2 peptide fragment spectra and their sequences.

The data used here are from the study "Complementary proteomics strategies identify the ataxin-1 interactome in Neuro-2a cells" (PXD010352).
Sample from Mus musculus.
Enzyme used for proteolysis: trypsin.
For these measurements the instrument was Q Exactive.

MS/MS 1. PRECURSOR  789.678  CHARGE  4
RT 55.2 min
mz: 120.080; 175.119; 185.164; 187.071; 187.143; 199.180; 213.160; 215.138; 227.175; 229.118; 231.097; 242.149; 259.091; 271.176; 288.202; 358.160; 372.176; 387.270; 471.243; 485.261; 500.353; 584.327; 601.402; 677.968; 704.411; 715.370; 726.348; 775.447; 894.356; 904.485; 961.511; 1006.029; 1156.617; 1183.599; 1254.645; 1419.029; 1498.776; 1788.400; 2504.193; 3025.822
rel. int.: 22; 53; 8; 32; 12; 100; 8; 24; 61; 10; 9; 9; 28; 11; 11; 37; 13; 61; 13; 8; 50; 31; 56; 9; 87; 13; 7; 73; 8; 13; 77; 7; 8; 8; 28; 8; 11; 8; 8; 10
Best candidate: LIEEVMIGEDKLIHFSGVALGEACTIVLR - almost certain, 99%
Source protein: T-complex protein 1 subunit beta (Cct2, P80314)
Position in protein: 348-376
Peak annotations:
120.080 imm F
175.119 y1
185.164 int(IV-CO)
187.071 int(GE)
187.143 int(TI-CO)
199.180 a2
213.160 int(IV)
215.138 int(TI)
227.175 b2
229.118 int(EV)
231.097 int(EE-CO)
242.149 int(ALG)
259.091 int(EE)
271.176 y2-NH3
288.202 y2
358.160 int(EEV)
372.176 int(IEE)
387.270 y3
471.243 int(IEEV)
485.261 b4
500.353 y4
584.327 b5
601.402 y5
704.411 y6
715.370 b6
775.447 y7
904.485 y8
961.511 y9
1006.029 b18++

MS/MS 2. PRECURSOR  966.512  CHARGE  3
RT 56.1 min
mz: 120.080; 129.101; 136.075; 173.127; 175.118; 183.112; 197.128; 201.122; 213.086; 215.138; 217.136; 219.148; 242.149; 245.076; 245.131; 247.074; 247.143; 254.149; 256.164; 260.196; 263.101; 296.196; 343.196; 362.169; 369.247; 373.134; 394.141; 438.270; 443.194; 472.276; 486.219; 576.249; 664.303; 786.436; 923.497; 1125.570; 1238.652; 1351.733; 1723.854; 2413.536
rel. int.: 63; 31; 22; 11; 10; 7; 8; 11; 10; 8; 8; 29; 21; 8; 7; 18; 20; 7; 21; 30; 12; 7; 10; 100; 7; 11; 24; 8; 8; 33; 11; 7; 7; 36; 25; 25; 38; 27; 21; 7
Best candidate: VFDMLTVAALIDEQILCVHGGLSPDIK - highly likely, 90%
Source protein: Serine/threonine-protein phosphatase 6 catalytic subunit (Ppp6c, Q9CQR6)
Position in protein: 145-171
Peak annotations:
120.080 imm F
129.101 y1-H2O
173.127 int(TV-CO)
183.112 int(TV-H2O)
197.128 int(LT-H2O)
201.122 int(TV)
213.086 int(PD)
215.138 int(LT)
217.136 int(ML-CO)
219.148 a2
242.149 int(QI)
245.076 int(DE)
245.131 int(ML)
247.074 int(DM)
247.143 b2
256.164 int(AAL)
260.196 y2
263.101 int(FD)
343.196 int(TVAA)
362.169 b3
369.247 int(AALI)
373.134 int(DEQ)
394.141 int(FDM)
472.276 y4
486.219 int(IDEQ)
786.436 y8
923.497 y9
1125.570 y11
1238.652 y12
1351.733 y13
1723.854 y16